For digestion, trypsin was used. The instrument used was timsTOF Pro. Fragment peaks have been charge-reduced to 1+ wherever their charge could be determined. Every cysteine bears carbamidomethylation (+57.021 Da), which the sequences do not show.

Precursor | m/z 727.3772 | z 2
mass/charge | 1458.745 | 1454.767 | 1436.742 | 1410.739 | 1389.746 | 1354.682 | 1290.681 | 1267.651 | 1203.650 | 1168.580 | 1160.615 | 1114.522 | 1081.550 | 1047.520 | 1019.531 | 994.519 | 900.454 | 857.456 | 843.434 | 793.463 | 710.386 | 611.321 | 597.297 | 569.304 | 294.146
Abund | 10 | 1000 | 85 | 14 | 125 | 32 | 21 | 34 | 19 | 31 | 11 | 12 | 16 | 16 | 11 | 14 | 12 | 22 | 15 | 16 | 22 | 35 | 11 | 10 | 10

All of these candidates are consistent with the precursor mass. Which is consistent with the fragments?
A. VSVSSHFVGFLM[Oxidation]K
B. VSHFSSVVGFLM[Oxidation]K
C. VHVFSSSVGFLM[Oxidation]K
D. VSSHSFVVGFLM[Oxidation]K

Result: A, VSVSSHFVGFLM[Oxidation]K. Matched ions (b and y): 14 for A, 9 for B, 8 for C and 9 for D.

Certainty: 99%
Interpreted peaks: y2 (294.146), a6 (569.304), b6 (597.297), y5 (611.321), y6 (710.386), y7-CH4SO (793.463), b8 (843.434), y7 (857.456), b9 (900.454), y8 (994.519), a10 (1019.531), b10 (1047.520), y9 (1081.550), b11 (1160.615), y10 (1168.580), y11-CH4SO (1203.650), y11 (1267.651), y12-CH4SO (1290.681), y12 (1354.682)